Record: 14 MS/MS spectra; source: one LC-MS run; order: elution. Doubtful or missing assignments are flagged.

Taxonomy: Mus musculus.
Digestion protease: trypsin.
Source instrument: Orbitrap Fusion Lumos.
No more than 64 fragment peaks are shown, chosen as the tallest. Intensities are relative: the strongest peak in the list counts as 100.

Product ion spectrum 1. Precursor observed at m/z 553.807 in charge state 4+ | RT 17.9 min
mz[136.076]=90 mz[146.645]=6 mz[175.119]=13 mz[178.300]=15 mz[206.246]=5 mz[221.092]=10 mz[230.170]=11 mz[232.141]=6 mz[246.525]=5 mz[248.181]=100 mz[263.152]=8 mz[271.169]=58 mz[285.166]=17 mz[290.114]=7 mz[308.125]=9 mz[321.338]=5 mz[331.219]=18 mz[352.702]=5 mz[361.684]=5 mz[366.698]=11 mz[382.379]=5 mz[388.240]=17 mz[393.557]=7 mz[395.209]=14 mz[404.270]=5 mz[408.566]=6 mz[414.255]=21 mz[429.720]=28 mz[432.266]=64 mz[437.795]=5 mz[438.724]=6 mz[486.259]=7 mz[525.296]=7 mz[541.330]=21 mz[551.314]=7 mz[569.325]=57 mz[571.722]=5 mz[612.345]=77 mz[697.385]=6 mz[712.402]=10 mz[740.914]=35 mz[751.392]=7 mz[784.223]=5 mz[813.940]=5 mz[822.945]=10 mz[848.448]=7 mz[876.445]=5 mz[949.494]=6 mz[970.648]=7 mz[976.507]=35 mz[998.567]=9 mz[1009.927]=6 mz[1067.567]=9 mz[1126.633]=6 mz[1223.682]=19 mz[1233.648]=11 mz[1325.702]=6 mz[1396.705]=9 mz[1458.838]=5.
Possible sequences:
  [+229.1629]-TTHYGSLPQK[+229.1629]SQH[+57.0215]GR (likely)
Peak annotations:
136.076 imm(Y)
175.119 y1
221.092 internal-YG
230.170 whole tag
232.141 y2
285.166 b3²⁺
290.114 internal-YGS-H2O
308.125 internal-YGS
331.219 b1
366.698 b4²⁺
395.209 b5²⁺
404.270 a2
408.566 y8³⁺
414.255 b2-H2O
429.720 b6-H2O²⁺
432.266 b2
438.724 b6²⁺
486.259 b7-H2O²⁺
541.330 a3
551.314 b3-H2O
569.325 b3
612.345 y8²⁺
712.402 y10²⁺
740.914 y11²⁺
848.448 a6
876.445 b6
998.567 y6
1126.633 y7
1223.682 y8

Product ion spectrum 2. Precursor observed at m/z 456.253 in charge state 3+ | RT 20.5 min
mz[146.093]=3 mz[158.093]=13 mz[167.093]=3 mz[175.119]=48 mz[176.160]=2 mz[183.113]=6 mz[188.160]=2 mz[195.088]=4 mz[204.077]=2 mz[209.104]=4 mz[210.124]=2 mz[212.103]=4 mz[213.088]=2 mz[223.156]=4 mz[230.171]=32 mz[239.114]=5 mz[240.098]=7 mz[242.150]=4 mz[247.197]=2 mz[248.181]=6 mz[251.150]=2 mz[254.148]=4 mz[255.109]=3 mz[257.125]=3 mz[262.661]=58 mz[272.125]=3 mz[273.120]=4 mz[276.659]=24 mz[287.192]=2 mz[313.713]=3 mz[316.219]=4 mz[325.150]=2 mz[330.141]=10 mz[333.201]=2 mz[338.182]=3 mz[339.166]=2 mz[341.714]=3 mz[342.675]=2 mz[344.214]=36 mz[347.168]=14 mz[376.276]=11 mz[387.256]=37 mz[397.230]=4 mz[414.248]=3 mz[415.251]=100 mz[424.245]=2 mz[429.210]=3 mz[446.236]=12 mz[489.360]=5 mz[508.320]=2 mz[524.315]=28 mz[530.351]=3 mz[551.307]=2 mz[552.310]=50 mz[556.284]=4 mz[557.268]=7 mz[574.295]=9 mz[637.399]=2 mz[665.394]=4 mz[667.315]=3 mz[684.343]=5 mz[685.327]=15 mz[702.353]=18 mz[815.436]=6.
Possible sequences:
  [+229.1629]-NAHIQQVGDR (near certain)
Modified residues: a TMT 6/10/11-plex tag on the N-terminus
Bond coverage: 8 of 9
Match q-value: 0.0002
Peptide ends: one end was not made by the enzyme
Order taken from the database: G8-D9
Peak annotations:
158.093 y1-NH3
175.119 y1
209.104 internal-AH
223.156 internal-HI-CO
230.171 whole tag
242.150 internal-IQ
251.150 internal-HI
257.125 internal-QQ
272.125 internal-VGD
273.120 y2-NH3
276.659 b3²⁺
316.219 a1
330.141 y3-NH3
333.201 b4²⁺
342.675 y6-H2O²⁺
344.214 b1
347.168 y3
387.256 a2
397.230 b5²⁺
415.251 b2
429.210 y4-NH3
446.236 y4
524.315 a3
552.310 b3
556.284 y5-H2O
557.268 y5-NH3
574.295 y5
637.399 a4
665.394 b4
684.343 y6-H2O
685.327 y6-NH3
702.353 y6
815.436 y7

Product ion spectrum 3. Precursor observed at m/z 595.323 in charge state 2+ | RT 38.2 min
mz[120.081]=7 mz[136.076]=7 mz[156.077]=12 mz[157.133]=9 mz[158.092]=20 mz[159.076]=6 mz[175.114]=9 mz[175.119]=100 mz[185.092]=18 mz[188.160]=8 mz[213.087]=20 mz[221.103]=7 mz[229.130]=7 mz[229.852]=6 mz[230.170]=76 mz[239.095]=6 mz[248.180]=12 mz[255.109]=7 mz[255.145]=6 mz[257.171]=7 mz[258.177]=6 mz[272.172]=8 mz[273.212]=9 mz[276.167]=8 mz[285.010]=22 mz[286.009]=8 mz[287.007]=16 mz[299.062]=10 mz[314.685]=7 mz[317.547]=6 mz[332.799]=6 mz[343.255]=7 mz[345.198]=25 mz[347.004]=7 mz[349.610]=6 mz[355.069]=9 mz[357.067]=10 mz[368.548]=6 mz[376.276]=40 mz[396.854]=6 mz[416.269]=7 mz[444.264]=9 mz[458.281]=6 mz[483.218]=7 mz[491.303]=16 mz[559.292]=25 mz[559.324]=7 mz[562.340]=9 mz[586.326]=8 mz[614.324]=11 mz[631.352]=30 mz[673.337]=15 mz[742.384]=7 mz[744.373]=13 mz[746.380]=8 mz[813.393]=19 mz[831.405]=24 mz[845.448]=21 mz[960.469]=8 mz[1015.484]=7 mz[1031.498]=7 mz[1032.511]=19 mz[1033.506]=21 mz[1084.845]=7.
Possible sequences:
  [+229.1629]-DVDNASLAR (near certain)
Modified residues: a TMT 6/10/11-plex tag on the N-terminus
Bond coverage: 7 of 8
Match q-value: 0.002
Source protein: Vimentin (Vim, P20152)
Peptide ends: one end was not made by the enzyme
Order taken from the database: L7-A8
Peak annotations:
158.092 y1-NH3
175.119 y1
229.130 y2-NH3
230.170 whole tag
345.198 b1
416.269 a2
444.264 b2
559.292 b3
614.324 y6-NH3
631.352 y6
673.337 b4
744.373 b5
746.380 y7
813.393 b6-H2O
831.405 b6
845.448 y8

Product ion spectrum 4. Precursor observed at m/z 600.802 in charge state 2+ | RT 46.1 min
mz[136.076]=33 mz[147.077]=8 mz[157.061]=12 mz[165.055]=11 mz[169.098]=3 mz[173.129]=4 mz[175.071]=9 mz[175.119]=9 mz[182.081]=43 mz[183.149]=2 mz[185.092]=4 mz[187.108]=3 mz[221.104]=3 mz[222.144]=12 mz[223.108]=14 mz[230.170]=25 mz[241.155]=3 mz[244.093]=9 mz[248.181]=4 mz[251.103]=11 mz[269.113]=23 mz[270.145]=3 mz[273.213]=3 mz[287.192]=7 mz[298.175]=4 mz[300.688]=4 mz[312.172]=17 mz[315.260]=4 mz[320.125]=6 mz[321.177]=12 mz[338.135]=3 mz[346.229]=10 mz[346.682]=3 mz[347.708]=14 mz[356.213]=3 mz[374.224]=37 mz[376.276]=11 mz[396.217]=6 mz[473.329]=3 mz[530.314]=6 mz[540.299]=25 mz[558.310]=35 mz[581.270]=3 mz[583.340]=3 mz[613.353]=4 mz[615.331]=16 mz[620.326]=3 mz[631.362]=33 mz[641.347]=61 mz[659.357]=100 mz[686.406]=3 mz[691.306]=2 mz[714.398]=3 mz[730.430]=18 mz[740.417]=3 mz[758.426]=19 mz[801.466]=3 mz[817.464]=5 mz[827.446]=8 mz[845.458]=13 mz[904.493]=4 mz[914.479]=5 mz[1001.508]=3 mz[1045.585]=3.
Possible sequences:
  [+229.1629]-GSPSTVSSSY (near certain)
Modified residues: a TMT 6/10/11-plex tag on the N-terminus
Bond coverage: 8 of 9
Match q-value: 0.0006
Source protein: Neurofilament medium polypeptide (Nefm, P08553)
Peptide ends: one end was not made by the enzyme
Order taken from the database: P3-S4
Peak annotations:
136.076 imm(Y)
147.077 internal-SS-CO
157.061 internal-SS-H2O
169.098 internal-VS-H2O
175.071 internal-SS
182.081 y1
185.092 internal-SP
187.108 internal-VS
230.170 whole tag
251.103 y2-H2O
269.113 y2
287.192 b1
338.135 y3-H2O
346.229 a2
356.213 b2-H2O
374.224 b2
530.314 a4
540.299 b4-H2O
558.310 b4
631.362 a5
641.347 b5-H2O
659.357 b5
730.430 a6
740.417 b6-H2O
758.426 b6
817.464 a7
827.446 b7-H2O
845.458 b7
914.479 b8-H2O
1001.508 b9-H2O

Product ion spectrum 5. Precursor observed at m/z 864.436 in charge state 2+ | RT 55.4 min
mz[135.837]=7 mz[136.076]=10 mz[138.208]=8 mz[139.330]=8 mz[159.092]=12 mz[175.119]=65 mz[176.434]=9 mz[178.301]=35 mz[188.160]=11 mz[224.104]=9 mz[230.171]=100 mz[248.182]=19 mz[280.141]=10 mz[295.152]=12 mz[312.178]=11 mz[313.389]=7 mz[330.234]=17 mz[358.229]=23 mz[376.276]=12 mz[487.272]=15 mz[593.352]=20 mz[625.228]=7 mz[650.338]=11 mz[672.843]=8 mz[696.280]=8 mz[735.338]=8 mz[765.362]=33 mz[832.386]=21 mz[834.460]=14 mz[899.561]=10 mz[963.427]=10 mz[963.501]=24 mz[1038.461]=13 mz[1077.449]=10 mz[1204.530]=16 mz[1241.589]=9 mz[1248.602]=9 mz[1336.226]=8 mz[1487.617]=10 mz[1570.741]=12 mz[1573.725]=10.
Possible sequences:
  [+229.1629]-QEYDESGPS[-18.0106]IVHR (very likely)
Modified residues: a TMT 6/10/11-plex tag on the N-terminus and dehydration on S9
Bond coverage: 10 of 12
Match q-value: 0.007
Order taken from the database: S6-G7, I10-V11
Peak annotations:
136.076 imm(Y)
175.119 y1
224.104 internal-GPS[-18.0106]
230.171 whole tag
295.152 y2-NH3
312.178 y2
330.234 a1
358.229 b1
487.272 b2
593.352 y5
650.338 b3
765.362 b4
834.460 y8
963.427 b6-H2O
963.501 y9
1038.461 b7
1204.530 b9
1241.589 y11

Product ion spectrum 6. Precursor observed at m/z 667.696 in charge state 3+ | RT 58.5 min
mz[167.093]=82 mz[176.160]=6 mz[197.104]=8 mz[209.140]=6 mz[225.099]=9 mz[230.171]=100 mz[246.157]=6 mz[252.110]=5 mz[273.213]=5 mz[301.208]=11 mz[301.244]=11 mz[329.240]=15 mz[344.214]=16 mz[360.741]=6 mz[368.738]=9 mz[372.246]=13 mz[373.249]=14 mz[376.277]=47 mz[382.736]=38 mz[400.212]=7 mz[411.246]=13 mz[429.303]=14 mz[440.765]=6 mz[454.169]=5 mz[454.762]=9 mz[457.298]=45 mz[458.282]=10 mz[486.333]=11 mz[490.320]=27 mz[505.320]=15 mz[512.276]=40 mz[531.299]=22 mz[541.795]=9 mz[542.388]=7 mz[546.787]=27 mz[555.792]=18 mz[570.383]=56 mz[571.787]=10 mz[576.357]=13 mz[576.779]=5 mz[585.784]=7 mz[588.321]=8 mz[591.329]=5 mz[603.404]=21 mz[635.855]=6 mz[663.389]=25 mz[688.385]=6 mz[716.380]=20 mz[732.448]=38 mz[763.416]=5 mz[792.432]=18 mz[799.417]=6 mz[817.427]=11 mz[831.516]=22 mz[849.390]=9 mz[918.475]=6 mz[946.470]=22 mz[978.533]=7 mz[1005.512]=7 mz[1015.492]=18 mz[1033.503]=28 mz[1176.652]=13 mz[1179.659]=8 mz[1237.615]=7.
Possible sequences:
  [+229.1629]-NIIH[+57.0215]GSDSVESAEK[+229.1629] (very likely)
Modified residues: a TMT 6/10/11-plex tag on the N-terminus, carbamidomethylation on H4 and a TMT 6/10/11-plex tag on K14
Bond coverage: 13 of 13
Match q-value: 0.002
Order taken from the database: none
Peak annotations:
230.171 whole tag
344.214 b1
376.277 y1
382.736 b4²⁺
411.246 b5²⁺
429.303 a2
454.169 internal-H[+57.0215]GSD
454.762 b6²⁺
457.298 b2
505.320 y2
512.276 b7²⁺
542.388 a3
546.787 b8-H2O²⁺
555.792 b8²⁺
570.383 b3
576.357 y3
663.389 y4
792.432 y5
978.533 y7
1237.615 y10

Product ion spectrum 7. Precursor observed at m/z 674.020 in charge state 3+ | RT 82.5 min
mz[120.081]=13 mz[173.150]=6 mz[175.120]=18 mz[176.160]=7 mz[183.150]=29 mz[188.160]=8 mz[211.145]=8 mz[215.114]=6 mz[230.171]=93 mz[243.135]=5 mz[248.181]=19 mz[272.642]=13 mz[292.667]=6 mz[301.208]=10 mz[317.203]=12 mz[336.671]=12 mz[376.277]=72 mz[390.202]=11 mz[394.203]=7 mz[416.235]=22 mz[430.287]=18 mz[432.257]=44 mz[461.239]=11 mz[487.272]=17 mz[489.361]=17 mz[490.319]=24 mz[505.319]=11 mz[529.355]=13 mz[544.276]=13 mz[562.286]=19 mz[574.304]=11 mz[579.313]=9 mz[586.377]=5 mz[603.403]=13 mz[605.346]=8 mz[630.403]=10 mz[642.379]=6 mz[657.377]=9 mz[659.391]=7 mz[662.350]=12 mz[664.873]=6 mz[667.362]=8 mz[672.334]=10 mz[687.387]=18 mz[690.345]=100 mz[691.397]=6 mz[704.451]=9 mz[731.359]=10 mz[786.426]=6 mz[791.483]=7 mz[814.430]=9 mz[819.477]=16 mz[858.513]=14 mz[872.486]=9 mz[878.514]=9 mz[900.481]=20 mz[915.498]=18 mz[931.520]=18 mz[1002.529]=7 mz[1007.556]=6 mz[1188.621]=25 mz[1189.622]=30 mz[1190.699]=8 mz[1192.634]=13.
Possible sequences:
  [+229.1629]-ADAPM[+15.9949]FVMGVNHEK[+229.1629] (very likely)
  [+229.1629]-ADAPMFVM[+15.9949]GVNHEK[+229.1629] (long shot)
The fragments leave the site open.
Modified residues: a TMT 6/10/11-plex tag on the N-terminus, oxidation on M5 and a TMT 6/10/11-plex tag on K14
Bond coverage: 7 of 13
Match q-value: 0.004
Peptide ends: one end was not made by the enzyme
Order taken from the database: P4-M5, F6-N11
Peak annotations for the leading candidate:
120.081 imm(F)
230.171 whole tag
301.208 b1
376.277 y1
416.235 b2
487.272 b3
505.319 y2
642.379 y3
667.362 b5-CH4SO
731.359 b5
814.430 b6-CH4SO

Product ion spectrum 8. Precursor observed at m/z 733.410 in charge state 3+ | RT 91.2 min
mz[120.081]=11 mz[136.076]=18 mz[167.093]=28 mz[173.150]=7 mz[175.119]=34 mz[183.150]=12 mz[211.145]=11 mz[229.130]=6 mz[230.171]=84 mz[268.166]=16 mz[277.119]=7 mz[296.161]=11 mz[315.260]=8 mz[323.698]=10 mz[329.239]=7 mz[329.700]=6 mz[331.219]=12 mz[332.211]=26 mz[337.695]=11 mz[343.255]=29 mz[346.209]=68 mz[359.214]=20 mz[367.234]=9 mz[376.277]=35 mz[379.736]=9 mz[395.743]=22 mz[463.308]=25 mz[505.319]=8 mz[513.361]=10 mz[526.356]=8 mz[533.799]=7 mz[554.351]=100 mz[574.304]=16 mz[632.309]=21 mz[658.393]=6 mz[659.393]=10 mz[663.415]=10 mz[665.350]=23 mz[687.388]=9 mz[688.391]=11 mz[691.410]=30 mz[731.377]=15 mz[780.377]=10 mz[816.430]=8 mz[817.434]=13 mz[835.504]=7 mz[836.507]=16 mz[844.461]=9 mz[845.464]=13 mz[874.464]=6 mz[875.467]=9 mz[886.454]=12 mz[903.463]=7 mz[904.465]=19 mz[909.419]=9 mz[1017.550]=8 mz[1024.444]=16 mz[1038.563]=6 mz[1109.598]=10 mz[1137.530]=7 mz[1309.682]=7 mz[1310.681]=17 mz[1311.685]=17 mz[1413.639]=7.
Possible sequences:
  [+229.1629]-ETNLESLPLVDTH[+57.0215]SK[+229.1629] (long shot)
Peak annotations:
230.171 whole tag
331.219 a1
359.214 b1
376.277 y1
463.308 y2
574.304 b3
659.393 a4
687.388 b4
816.430 b5
875.467 a6
903.463 b6

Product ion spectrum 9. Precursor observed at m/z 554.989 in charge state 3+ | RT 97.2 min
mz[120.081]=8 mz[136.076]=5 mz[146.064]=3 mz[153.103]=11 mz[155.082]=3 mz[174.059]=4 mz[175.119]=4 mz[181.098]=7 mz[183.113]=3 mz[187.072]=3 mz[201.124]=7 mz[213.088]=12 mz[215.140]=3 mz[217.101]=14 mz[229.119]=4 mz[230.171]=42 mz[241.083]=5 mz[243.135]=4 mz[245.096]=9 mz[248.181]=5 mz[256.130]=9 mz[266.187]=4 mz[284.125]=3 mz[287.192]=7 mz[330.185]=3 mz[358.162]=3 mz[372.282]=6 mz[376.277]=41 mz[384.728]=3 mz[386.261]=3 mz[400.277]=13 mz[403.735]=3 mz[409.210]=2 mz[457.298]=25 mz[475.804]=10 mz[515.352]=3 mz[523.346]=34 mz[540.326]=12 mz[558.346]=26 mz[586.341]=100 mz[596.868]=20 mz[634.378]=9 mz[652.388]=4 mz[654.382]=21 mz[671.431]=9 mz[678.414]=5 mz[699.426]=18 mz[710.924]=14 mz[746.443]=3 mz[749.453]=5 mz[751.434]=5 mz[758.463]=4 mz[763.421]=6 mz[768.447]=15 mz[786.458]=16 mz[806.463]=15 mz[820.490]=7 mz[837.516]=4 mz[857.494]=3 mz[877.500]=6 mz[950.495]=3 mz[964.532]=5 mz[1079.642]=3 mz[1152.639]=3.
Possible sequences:
  [+229.1629]-GLGEISAAT[-18.0106]EFK[+229.1629] (very likely)
Modified residues: a TMT 6/10/11-plex tag on the N-terminus, dehydration on T9 and a TMT 6/10/11-plex tag on K12
Bond coverage: 10 of 11
Order taken from the database: A8-T9
Peak annotations:
120.081 imm(F)
155.082 internal-AT[-18.0106]
183.113 internal-IS-H2O
187.072 internal-GE
201.124 internal-IS
213.088 internal-T[-18.0106]E
215.140 internal-EI-CO
230.171 whole tag
243.135 internal-EI
284.125 internal-AT[-18.0106]E
287.192 b1
372.282 a2
376.277 y1
400.277 b2
403.735 y5²⁺
457.298 b3
523.346 y2
558.346 a4
586.341 b4
634.378 y3-H2O
652.388 y3
671.431 a5
699.426 b5
758.463 a6
768.447 b6-H2O
786.458 b6
806.463 y5
857.494 b7
877.500 y6
964.532 y7

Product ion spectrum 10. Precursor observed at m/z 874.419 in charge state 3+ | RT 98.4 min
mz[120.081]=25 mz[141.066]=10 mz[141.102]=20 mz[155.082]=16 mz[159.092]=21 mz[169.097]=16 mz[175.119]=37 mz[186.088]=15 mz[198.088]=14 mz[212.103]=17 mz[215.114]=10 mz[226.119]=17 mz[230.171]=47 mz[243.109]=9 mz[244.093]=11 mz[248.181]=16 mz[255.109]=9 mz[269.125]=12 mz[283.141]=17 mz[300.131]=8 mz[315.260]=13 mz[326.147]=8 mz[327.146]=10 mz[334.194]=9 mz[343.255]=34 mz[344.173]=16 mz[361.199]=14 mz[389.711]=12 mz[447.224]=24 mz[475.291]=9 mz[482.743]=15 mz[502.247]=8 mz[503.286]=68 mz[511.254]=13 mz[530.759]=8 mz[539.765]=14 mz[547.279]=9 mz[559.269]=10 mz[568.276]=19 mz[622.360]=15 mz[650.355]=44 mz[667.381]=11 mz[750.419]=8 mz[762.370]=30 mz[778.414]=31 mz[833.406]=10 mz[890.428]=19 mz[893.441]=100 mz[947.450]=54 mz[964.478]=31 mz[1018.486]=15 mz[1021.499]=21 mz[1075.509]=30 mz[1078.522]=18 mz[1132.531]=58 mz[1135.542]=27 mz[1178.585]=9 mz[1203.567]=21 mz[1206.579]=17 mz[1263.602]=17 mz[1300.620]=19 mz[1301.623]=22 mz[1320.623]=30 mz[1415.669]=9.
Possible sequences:
  [+229.1629]-LC[+57.0215]FQDAGGGAGGPAGGAGGAGGTWWR selected as M+1 (near certain)
Modified residues: a TMT 6/10/11-plex tag on the N-terminus and carbamidomethylation on C2
Bond coverage: 23 of 25
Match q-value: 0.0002
Source protein: Voltage-gated potassium channel KCNC3 (Kcnc3, Q63959)
Order taken from the database: G21-T23
Peak annotations:
120.081 imm(F)
141.102 internal-PA-CO
155.082 internal-GP
159.092 imm(W)
169.097 internal-PA
175.119 y1
186.088 internal-AGG
212.103 internal-GGP
226.119 internal-GPA
230.171 whole tag
243.109 internal-AGGG
244.093 internal-QD
283.141 internal-AGGP
315.260 a1
343.255 b1
344.173 y2-NH3
361.199 y2
475.291 a2
503.286 b2
547.279 y3
622.360 a3
650.355 b3
750.419 a4
762.370 y6
778.414 b4
833.406 y7
890.428 y8
893.441 b5
947.450 y9
964.478 b6
1018.486 y10
1021.499 b7
1075.509 y11
1078.522 b8
1132.531 y12
1135.542 b9
1178.585 a10
1203.567 y13
1206.579 b10
1263.602 b11
1300.620 y14
1301.623 y14 13C
1320.623 b12

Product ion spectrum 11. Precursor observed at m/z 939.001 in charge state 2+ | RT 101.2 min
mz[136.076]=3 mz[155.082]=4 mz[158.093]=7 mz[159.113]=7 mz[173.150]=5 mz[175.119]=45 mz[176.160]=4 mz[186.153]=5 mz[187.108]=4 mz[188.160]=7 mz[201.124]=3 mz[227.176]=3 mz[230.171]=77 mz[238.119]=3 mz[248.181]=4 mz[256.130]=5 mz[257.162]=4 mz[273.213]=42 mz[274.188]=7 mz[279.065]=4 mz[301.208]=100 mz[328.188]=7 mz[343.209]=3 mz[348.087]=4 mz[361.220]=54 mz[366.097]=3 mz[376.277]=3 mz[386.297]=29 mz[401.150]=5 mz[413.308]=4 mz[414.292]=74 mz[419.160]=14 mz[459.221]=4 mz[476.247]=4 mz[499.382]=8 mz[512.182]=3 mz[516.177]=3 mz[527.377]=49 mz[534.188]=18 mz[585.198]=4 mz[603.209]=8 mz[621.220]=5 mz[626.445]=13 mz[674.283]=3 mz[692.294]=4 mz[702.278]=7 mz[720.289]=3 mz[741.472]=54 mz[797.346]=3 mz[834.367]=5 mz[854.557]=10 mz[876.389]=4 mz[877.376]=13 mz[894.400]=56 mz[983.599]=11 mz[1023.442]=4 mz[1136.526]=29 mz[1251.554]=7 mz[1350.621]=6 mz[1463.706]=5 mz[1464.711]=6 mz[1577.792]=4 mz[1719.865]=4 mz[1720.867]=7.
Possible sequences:
  [+229.1629]-AILVDLEPGTM[+31.9898]DSVR (very likely)
Modified residues: a TMT 6/10/11-plex tag on the N-terminus and dioxidation on M11
Bond coverage: 12 of 14
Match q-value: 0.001
Order taken from the database: G9-M11
Peak annotations:
155.082 internal-PG
158.093 y1-NH3
159.113 internal-SV-CO
175.119 y1
187.108 internal-SV
227.176 internal-IL
230.171 whole tag
238.119 internal-PGT-H2O
256.130 internal-PGT
257.162 y2-NH3
273.213 a1
274.188 y2
279.065 internal-M[+31.9898]D
301.208 b1
328.188 internal-LVD
343.209 y3-H2O
348.087 internal-M[+31.9898]DS-H2O
361.220 y3
366.097 internal-M[+31.9898]DS
386.297 a2
414.292 b2
419.160 internal-PGTM[+31.9898]
459.221 y4-NH3
476.247 y4
499.382 a3
527.377 b3
534.188 internal-PGTM[+31.9898]D
621.220 internal-PGTM[+31.9898]DS
626.445 b4
741.472 b5
797.346 y7
854.557 b6
876.389 y8-H2O
877.376 y8-NH3
894.400 y8
983.599 b7
1023.442 y9
1136.526 y10
1251.554 y11
1350.621 y12
1463.706 y13
1464.711 y13 13C

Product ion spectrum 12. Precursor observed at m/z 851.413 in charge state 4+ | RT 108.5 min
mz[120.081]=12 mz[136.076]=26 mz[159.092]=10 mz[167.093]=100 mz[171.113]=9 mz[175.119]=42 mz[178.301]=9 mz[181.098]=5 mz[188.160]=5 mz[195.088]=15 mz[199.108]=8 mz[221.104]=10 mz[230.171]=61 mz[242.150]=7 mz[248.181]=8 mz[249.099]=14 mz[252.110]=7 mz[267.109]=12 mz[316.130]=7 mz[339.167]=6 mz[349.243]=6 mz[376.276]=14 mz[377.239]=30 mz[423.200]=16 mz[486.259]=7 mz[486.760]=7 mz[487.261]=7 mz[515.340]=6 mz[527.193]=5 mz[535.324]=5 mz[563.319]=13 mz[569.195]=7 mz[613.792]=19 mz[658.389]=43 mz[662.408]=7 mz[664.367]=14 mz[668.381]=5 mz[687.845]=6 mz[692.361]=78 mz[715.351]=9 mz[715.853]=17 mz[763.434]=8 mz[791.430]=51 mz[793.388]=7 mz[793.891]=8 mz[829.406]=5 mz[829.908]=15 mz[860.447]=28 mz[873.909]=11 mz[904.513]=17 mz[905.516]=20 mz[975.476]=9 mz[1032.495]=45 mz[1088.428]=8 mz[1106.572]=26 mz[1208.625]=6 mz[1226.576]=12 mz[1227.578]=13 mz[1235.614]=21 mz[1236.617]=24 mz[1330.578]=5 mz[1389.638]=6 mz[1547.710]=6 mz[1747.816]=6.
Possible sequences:
  [+229.1629]-FWEVISDEHGIDPTGTYH[+57.0215]GDSDLQLER (very likely)
Modified residues: a TMT 6/10/11-plex tag on the N-terminus and carbamidomethylation on H18
Bond coverage: 17 of 26
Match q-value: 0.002
Order taken from the database: S6-D7, H9-G10, I11-D12, P13-T14, G15-T16, S21-D22, L23-E26
Peak annotations:
120.081 imm(F)
136.076 imm(Y)
159.092 imm(W)
167.093 internal-HG-CO
171.113 internal-GI
175.119 y1
181.098 internal-PT-H2O
195.088 internal-HG
199.108 internal-PT
230.171 whole tag
242.150 internal-LQ
249.099 internal-EH-H2O
252.110 internal-H[+57.0215]G
267.109 internal-EH
316.130 internal-WE
349.243 a1
377.239 b1
423.200 internal-HGID
535.324 a2
563.319 b2
613.792 y10²⁺
658.389 y5
664.367 a3
692.361 b3
715.351 b10²⁺
763.434 a4
791.430 b4
829.406 b12²⁺
860.447 y7
904.513 b5
905.516 b5 13C
975.476 y8
1032.495 y9
1106.572 b7
1226.576 y10
1227.578 y10 13C
1235.614 b8
1236.617 b8 13C
1389.638 y11
1547.710 y13

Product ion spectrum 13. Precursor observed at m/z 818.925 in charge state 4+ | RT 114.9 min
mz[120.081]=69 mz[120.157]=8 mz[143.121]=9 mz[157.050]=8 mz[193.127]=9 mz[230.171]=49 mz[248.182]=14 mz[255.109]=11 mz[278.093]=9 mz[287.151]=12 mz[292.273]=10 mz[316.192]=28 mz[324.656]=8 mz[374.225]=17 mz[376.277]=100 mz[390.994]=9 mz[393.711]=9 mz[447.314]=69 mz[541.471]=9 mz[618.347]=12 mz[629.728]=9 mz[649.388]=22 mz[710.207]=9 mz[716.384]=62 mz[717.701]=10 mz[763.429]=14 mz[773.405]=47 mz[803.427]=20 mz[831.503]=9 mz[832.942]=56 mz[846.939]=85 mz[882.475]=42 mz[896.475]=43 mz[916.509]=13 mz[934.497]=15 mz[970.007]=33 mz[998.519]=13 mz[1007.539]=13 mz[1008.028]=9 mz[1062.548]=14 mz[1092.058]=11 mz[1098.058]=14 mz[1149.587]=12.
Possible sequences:
  [+229.1629]-SGPFGQIFRPDNFVFGQSGAGNNW[+15.9949]AK[+229.1629] (very likely)
Modified residues: a TMT 6/10/11-plex tag on the N-terminus, oxidation on W24 and a TMT 6/10/11-plex tag on K26
Bond coverage: 17 of 25
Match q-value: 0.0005
Order taken from the database: S1-G2, P3-F4, G5-Q6, F8-D11, G19-A20, G21-N22
Peak annotations:
120.081 imm(F)
230.171 whole tag
374.225 b2
376.277 y1
447.314 y2
618.347 b4
649.388 y3
716.384 b11²⁺
763.429 y4
773.405 b12²⁺
803.427 b6
846.939 b13²⁺
896.475 b14²⁺
916.509 b7
934.497 y6
970.007 b15²⁺
998.519 b16²⁺
1062.548 y8
1149.587 y9

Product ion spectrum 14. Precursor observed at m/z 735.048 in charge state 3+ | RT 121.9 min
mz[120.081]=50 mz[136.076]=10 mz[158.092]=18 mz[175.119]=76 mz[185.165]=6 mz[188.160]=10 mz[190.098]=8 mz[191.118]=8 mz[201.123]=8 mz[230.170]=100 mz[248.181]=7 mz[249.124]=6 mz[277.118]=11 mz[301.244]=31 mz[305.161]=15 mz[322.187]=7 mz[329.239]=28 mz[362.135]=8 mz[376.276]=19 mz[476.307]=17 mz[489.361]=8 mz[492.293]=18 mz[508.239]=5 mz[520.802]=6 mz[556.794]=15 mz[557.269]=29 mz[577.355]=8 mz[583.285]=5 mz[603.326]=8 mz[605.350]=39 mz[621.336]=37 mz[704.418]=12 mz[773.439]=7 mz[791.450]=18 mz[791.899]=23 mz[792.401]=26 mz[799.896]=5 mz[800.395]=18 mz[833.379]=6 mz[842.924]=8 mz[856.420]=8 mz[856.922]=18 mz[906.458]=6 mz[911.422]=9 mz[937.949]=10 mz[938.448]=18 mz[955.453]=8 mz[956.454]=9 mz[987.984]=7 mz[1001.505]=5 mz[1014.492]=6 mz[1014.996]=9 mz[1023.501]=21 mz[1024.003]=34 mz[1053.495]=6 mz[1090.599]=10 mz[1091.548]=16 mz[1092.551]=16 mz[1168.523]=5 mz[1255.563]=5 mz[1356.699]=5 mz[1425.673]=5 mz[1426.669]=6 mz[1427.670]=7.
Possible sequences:
  [+229.1629]-VFEVSLADLQNDEVAFR + a sodium ion in place of a proton (+21.982 Da) (site open) (very likely)
Peak annotations:
120.081 imm(F)
158.092 y1-NH3
175.119 y1
201.123 internal-SL
230.170 whole tag
249.124 internal-FE-CO
277.118 internal-FE
301.244 a1
305.161 y2-NH3
322.187 y2
329.239 b1
476.307 b2
492.293 y4
577.355 a3
603.326 y5-H2O
605.350 b3
621.336 y5
704.418 b4
773.439 b5-H2O
791.450 b5
799.896 y14²⁺
833.379 y7-NH3
937.949 y16²⁺
938.448 y16²⁺ 13C
1091.548 y9
1092.551 y9 13C